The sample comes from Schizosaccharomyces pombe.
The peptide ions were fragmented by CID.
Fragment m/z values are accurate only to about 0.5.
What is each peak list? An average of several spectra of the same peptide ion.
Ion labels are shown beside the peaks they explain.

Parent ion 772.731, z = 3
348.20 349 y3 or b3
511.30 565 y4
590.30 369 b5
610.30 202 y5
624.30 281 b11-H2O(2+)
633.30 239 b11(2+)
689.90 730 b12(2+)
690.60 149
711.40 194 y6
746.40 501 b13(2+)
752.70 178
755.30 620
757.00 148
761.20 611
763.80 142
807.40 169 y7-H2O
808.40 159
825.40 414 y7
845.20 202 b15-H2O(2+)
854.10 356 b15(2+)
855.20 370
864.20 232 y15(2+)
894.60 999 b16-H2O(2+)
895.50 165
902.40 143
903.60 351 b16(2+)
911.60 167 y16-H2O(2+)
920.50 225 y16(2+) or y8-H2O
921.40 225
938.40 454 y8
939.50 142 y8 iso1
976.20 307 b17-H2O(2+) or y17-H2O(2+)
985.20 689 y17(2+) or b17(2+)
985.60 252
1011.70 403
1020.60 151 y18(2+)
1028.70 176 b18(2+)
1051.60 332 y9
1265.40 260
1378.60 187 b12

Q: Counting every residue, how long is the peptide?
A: The peptide is 20 residues long.

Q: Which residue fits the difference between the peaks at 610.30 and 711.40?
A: The interval measures 101.10 and matches threonine (T), residue mass 101.05.

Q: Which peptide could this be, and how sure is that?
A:
1) FEAEISQLM[+15.9949]SLIINTVYSNK 0.99

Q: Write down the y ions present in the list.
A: y4, y5, y6, y7, y8, y9, y15 and y18.